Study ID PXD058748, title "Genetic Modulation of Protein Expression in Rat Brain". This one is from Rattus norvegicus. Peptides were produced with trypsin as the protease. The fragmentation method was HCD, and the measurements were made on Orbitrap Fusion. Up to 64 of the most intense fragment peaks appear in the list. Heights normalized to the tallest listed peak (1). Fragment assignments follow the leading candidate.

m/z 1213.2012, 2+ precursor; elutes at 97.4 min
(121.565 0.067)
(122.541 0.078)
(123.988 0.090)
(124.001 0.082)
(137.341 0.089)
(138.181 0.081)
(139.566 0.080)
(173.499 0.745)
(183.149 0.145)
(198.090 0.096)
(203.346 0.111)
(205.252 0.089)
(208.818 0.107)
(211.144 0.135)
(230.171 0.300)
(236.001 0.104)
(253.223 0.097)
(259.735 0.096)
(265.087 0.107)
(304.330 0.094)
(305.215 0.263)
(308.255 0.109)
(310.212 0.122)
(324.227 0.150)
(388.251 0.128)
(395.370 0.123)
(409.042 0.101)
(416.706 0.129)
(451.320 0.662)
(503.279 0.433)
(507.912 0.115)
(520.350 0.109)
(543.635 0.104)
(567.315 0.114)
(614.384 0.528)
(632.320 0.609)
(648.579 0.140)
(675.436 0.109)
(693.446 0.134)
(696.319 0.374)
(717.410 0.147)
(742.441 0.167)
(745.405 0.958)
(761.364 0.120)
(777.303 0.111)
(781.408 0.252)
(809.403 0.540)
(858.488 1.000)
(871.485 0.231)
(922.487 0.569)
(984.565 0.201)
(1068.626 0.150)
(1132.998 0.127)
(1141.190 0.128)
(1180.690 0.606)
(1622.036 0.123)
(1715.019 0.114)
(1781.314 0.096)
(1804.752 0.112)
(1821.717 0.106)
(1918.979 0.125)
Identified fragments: 451.320 y1 +K[TMTpro] | 614.384 y2 +Y | 742.441 y3 +Q | 871.485 y4 +E | 984.565 y5 +L | 1180.690 y7 +PV | 696.319 b3 +[TMTpro]-M[Oxidation]DE | 809.403 b4 +L | 922.487 b5 +L | 503.279 b2-CH4SO | 632.320 b3-CH4SO | 745.405 b4-CH4SO | 858.488 b5-CH4SO | 1068.626 b7-CH4SO | 781.408 a4 | 310.212 int(IPV) | 324.227 int(LLP) | 520.350 int(PLIPV) | 567.315 int(PVLEQ) | 305.215 intact tag
Call: [TMTpro]-M[Oxidation]DELLPLIPVLEQYK[TMTpro]
Confidence: firm, 99%
Precursor mass error: +1.8 ppm; Intensity explained: 60%; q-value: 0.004; Protein match: Noelin-3 (Olfm3, P63057); Residues: 150-164